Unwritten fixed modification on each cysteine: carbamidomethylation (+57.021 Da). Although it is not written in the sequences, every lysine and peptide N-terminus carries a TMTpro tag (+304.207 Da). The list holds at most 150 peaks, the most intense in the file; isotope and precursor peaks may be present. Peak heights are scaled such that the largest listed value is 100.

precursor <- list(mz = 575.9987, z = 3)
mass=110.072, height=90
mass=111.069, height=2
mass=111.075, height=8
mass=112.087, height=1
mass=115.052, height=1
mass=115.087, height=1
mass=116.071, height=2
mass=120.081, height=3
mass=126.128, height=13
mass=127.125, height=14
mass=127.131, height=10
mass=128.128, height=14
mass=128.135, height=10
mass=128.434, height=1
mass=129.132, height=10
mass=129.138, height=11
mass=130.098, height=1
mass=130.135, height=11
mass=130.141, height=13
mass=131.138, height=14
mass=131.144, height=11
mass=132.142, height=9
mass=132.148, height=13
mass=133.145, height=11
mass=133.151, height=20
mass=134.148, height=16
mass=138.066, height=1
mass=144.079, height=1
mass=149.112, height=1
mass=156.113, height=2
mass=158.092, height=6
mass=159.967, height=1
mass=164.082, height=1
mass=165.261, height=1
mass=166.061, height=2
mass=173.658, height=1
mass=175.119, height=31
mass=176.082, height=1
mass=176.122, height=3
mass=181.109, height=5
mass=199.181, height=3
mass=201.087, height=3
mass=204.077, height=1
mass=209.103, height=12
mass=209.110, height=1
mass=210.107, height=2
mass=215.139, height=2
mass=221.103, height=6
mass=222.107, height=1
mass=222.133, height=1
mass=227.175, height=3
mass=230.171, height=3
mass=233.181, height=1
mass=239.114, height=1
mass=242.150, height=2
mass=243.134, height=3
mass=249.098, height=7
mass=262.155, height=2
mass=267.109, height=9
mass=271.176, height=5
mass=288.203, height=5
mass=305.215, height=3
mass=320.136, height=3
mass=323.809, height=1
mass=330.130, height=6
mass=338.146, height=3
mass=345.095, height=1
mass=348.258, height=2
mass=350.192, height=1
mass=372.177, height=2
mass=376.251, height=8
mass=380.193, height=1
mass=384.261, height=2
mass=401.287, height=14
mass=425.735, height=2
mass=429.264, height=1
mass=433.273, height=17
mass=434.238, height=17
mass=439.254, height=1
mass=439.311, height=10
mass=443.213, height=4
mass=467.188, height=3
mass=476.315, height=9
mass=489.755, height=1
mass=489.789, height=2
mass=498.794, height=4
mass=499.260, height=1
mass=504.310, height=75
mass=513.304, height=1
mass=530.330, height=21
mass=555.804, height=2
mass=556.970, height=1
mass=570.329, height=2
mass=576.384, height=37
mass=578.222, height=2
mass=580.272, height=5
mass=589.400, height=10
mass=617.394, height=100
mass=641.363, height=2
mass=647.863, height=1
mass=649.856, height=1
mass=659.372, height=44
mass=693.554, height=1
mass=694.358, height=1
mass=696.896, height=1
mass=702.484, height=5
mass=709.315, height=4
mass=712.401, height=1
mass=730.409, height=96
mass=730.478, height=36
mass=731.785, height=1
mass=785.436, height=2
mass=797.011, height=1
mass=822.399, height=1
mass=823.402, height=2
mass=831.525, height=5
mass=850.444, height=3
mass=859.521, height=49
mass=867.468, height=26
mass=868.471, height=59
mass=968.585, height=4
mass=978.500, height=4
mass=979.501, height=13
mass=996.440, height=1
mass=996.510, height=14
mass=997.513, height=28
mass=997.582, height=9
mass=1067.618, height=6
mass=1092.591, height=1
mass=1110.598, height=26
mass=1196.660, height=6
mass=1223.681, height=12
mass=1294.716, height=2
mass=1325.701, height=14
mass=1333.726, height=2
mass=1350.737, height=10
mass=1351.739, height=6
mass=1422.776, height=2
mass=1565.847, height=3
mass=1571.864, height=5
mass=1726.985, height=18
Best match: AGALLEHAEELLR [0.99]
Modifications: only the fixed ones
Molecular formula: C70[13C]7H129N19[15N]2O23
Monoisotopic mass: 1724.9746 Da
Error: -0.2 ppm
Cleavages seen: 12 of 12
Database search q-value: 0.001
Neutral mass: 1724.974 Da
Specificity: one end was not made by the enzyme
Order not fixed by the main ion series: none
Explained peaks:
| m/z | ion |
|---|---|
| 110.072 | H immonium |
| 111.075 | H immonium iso1 |
| 112.087 | R-NH3 immonium |
| 126.128 | reporter |
| 127.125 | reporter |
| 127.131 | reporter |
| 128.128 | reporter |
| 128.135 | reporter |
| 129.132 | reporter |
| 129.138 | reporter |
| 130.135 | reporter |
| 130.141 | reporter |
| 131.138 | reporter |
| 131.144 | reporter |
| 132.142 | reporter |
| 132.148 | reporter |
| 133.145 | reporter |
| 133.151 | reporter |
| 134.148 | reporter |
| 158.092 | y1-NH3 |
| 175.119 | y1 |
| 176.122 | y1 iso1 |
| 181.109 | int. HA-CO |
| 199.181 | int. LL-CO |
| 201.087 | int. AE |
| 209.103 | int. HA |
| 210.107 | int. HA iso1 |
| 215.139 | int. LE-CO |
| 227.175 | int. LL |
| 239.114 | int. EH-CO |
| 242.150 | int. GAL |
| 243.134 | int. LE |
| 249.098 | int. EH-H2O |
| 267.109 | int. EH |
| 271.176 | y2-NH3 |
| 288.203 | y2 |
| 305.215 | cleaved tag |
| 320.136 | int. EHA-H2O |
| 330.130 | int. AEE |
| 338.146 | int. EHA |
| 348.258 | a1 |
| 372.177 | int. EEL |
| 376.251 | b1 |
| 380.193 | int. LEH |
| 384.261 | y3-NH3 |
| 401.287 | y3 |
| 433.273 | b2 |
| 434.238 | y7^2+ |
| 443.213 | int. AEEL |
| 467.188 | int. EHAE |
| 476.315 | a3 |
| 489.755 | y8-H2O^2+ |
| 489.789 | b7-H2O^2+ |
| 498.794 | b7^2+ |
| 504.310 | b3 |
| 513.304 | y4-NH3 |
| 530.330 | y4 |
| 570.329 | parent-NH3^3+ |
| 589.400 | a4 |
| 617.394 | b4 |
| 641.363 | y5-H2O |
| 659.372 | y5 |
| 702.484 | a5 |
| 712.401 | y6-H2O |
| 730.409 | y6 |
| 730.478 | b5 |
| 831.525 | a6 |
| 850.444 | y7-NH3 |
| 859.521 | b6 |
| 867.468 | y7 |
| 978.500 | y8-H2O |
| 996.510 | y8 |
| 1067.618 | b8 |
| 1196.660 | b9 |
| 1325.701 | b10 |
| 1350.737 | y12 |
| 1351.739 | y12 iso1 |

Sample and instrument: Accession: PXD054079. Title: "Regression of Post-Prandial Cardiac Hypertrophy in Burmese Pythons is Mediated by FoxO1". Derived from Python bivittatus. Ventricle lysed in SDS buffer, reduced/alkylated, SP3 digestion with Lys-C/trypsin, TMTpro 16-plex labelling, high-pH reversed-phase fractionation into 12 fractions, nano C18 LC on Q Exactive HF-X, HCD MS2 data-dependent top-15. Protein digestion was performed with trypsin. Instrument for these spectra: Q Exactive HF-X. Peaks come from MaxQuant's processed lists, in which most multiply charged fragments are given as 1+.